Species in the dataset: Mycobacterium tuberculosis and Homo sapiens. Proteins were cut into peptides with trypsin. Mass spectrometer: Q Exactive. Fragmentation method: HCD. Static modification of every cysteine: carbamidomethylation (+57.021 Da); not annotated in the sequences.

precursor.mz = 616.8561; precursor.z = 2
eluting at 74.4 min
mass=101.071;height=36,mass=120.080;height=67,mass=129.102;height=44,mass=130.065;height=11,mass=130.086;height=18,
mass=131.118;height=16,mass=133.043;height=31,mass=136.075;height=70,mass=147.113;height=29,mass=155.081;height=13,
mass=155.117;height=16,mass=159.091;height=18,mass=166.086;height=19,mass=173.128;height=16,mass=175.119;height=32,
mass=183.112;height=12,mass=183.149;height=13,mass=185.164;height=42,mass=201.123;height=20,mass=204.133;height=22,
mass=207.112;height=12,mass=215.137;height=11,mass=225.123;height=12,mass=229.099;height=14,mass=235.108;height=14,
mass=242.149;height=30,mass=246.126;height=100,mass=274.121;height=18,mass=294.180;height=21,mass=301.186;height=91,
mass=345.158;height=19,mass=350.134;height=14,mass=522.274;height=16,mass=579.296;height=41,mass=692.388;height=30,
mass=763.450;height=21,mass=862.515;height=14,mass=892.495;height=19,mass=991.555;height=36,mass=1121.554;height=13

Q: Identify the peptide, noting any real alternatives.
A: VLQSLLGPMFK
Probability: 99%

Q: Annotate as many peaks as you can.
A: {"147.113": "y1", "294.180": "y2", "522.274": "y4", "579.296": "y5", "892.495": "y8", "129.102": "y1-18", "130.086": "y1-17", "185.164": "a2", "101.071": "immonium Q", "120.080": "immonium F"}